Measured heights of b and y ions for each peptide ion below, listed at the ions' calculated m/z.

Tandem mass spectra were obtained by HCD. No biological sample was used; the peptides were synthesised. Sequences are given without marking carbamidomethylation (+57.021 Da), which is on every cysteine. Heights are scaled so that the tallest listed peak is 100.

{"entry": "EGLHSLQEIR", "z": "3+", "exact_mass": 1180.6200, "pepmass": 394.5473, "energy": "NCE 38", "Mz": [175.119,288.203,417.246,437.214,441.743,524.246,545.304,658.388,745.420], "height": [85.0,100.0,49.0,2.0,2.0,2.0,18.0,4.0,10.0], "ann": ["y1","y2","y3","b4","y7++","b5","y4","y5","y6"]}

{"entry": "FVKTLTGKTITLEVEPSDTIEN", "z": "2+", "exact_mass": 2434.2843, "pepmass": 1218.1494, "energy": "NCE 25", "Mz": [262.103,375.187,375.239,476.287,589.371,678.294,690.419,716.924,747.440,766.458,775.347,830.980,875.535,879.506,904.389,923.022,976.583,980.536,1003.458,1031.059,1087.601,1089.667,1095.081,1132.500,1152.123,1190.714,1245.584,1303.798,1346.632,1432.841,1531.909,1660.952,1745.880,1846.928,1960.064], "height": [5.0,2.0,3.0,2.0,6.0,2.0,7.0,3.0,3.0,4.0,100.0,11.0,10.0,2.0,29.0,4.0,6.0,18.0,9.0,23.0,39.0,20.0,9.0,19.0,54.0,10.0,6.0,28.0,9.0,15.0,25.0,50.0,2.0,3.0,4.0], "ann": ["y2","y3","b3","b4","b5","y6","b6","b13++","b7","b14++","y7","b15++","b8","b16++","y8","b17++","b9","b18++","y9","b19++","b20++","b10","y20++","y10","b21++","b11","y11","b12","y12","b13","b14","b15","y16","y17","b18"]}

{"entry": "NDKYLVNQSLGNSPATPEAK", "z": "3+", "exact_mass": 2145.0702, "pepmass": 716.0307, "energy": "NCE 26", "Mz": [147.113,218.150,357.195,400.711,424.219,444.245,488.248,521.235,531.764,542.785,545.293,616.330,634.320,650.331,707.352,713.383,717.355,733.388,800.415,847.431,851.923,914.458,971.479,975.489,1062.521,1084.563,1171.595], "height": [10.3,10.3,27.6,10.3,6.9,68.9,17.2,10.3,24.1,3.4,13.8,10.3,17.2,3.4,20.7,100.0,24.1,41.4,34.5,10.3,3.4,24.1,86.2,10.3,13.8,17.2,17.2], "ann": ["y1","y2","y7++","y8++","b7++","y4","b8++","b4","b9++","y11++","y5","y6","b5","y13++","y14++","y7","b13++","b6","y8","b7","b16++","y9","y10","b8","b9","y11","y12"]}

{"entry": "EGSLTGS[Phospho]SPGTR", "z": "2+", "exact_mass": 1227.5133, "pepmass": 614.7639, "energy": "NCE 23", "Mz": [175.119,187.071,274.103,276.167,333.188,387.187,421.674,430.241,478.216,488.235,517.273,521.732,550.243,684.271,741.293,842.340,955.424,1042.456], "height": [6.0,3.0,25.0,2.0,5.0,14.0,12.0,48.0,20.0,16.0,21.0,16.0,6.0,18.0,83.0,100.0,15.0,5.0], "ann": ["y1","b2","b3","y2","y3","b4","y8++","y4","y9++","b5","y5","y10++","y11++","y6","y7","y8","y9","y10"]}

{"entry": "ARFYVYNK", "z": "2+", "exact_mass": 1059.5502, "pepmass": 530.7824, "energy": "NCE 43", "Mz": [147.113,228.146,261.156,375.214,424.219,523.287,538.277,637.346,800.409,914.452], "height": [42.0,42.0,31.0,29.0,5.0,2.0,100.0,74.0,16.0,8.0], "ann": ["y1","b2","y2","b3","y3","y4","b4","b5","b6","b7"]}

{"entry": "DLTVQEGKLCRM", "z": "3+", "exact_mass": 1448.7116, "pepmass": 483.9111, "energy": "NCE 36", "Mz": [150.058,229.118,306.159,330.166,354.188,382.699,429.234,447.220,466.190,511.250,560.784,579.274,611.308,707.369,764.391,893.433,1021.492], "height": [100.0,51.0,7.3,9.4,5.2,18.8,2.1,14.6,27.1,47.9,42.7,36.5,81.2,9.4,37.5,31.2,24.0], "ann": ["y1","b2","y2","b3","y5++","y6++","b4","y7++","y3","y8++","y9++","y4","y10++","y5","y6","y7","y8"]}

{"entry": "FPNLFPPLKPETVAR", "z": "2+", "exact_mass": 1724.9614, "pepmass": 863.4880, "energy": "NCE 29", "Mz": [175.119,245.128,359.171,446.272,472.255,505.803,554.330,619.324,627.864,672.367,716.377,741.427,789.954,800.462,913.547,1010.599,1107.652,1254.720,1367.805,1481.848], "height": [3.0,3.0,8.0,2.0,20.0,3.0,33.0,15.0,3.0,8.0,1.0,3.0,7.0,3.0,1.0,11.0,100.0,15.0,2.0,3.0], "ann": ["y1","b2","b3","y4","b4","y9++","y10++","b5","y11++","y6","b6","y13++","y14++","y7","y8","y9","y10","y11","y12","y13"]}

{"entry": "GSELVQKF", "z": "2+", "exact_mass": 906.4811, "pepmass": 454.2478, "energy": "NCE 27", "Mz": [145.061,166.086,261.158,274.103,294.181,317.700,371.708,382.221,387.187,422.240,486.256,521.308,614.314,634.392,763.435], "height": [52.0,38.0,4.0,100.0,66.0,4.0,2.0,1.0,40.0,44.0,20.0,67.0,7.0,66.0,21.0], "ann": ["b2","y1","y4++","b3","y2","y5++","b7++","y6++","b4","y3","b5","y4","b6","y5","y6"]}

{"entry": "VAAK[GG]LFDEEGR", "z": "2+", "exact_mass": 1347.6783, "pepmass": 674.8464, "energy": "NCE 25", "Mz": [171.113,175.119,232.140,242.150,361.183,484.288,490.226,554.275,589.794,597.372,605.253,625.312,744.440,752.321,859.467,865.405,988.510,1107.543,1117.552,1178.580], "height": [14.0,3.0,11.0,7.0,8.0,32.0,16.0,36.0,97.0,31.0,26.0,31.0,15.0,73.0,6.0,100.0,4.0,19.0,6.0,22.0], "ann": ["b2","y1","y2","b3","y3","b4","y4","y8++","y9++","b5","y5","y10++","b6","y6","b7","y7","b8","y8","b9","y9"]}

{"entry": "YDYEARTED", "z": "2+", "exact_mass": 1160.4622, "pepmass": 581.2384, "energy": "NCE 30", "Mz": [134.045,279.098,442.193,520.236,591.273,720.316,798.342,883.379,899.389,998.406,1028.432], "height": [4.0,58.0,5.0,14.0,66.0,53.0,4.0,100.0,2.0,52.0,2.0], "ann": ["y1","b2","y7++","y4","y5","y6","b6","y7","b7","y8","b8"]}